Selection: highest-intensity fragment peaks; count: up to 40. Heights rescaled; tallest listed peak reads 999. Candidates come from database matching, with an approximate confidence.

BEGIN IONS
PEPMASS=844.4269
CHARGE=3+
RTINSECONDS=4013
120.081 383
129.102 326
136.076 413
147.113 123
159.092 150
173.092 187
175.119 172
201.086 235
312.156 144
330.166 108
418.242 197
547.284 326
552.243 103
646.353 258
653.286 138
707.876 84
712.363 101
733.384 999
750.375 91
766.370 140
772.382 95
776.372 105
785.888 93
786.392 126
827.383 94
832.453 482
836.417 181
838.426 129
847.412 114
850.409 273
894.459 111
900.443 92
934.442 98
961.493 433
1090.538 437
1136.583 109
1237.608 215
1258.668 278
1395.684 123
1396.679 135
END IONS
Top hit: AEVDHTLKLEGTFEEVSVEAATR [very strong]
Modified residues: none; Calculated mass: 2530.2551 Da; Mass error: +1.5 ppm; Share of listed intensity explained: 71%; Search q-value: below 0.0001; Species: Dicentrarchus labrax; Observed mass: 2530.259 Da
Fragment ions: 120.081 [imm. F], 173.092 [a2], 175.119 [y1], 201.086 [b2], 418.242 [y4], 547.284 [y5], 552.243 [b5], 646.353 [y6], 653.286 [b6], 712.363 [b13-H2O^2], 733.384 [y7], 766.370 [b7], 785.888 [b14^2], 786.392 [b14^2 iso1], 832.453 [y8], 838.426 [prec-H2O^3], 850.409 [b15^2], 894.459 [b8], 934.442 [b17-H2O^2], 961.493 [y9], 1090.538 [y10], 1136.583 [b10], 1237.608 [y11], 1395.684 [y13], 1396.679 [y13 iso1]

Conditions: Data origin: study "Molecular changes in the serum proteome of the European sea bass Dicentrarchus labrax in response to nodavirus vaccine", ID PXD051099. The biological material was derived from Dicentrarchus labrax. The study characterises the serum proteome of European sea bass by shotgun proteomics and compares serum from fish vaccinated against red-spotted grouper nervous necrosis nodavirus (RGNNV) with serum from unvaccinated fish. Conditions of this sample: material: blood serum. The protease here was trypsin. Mass spectrometer: Orbitrap Exploris 480.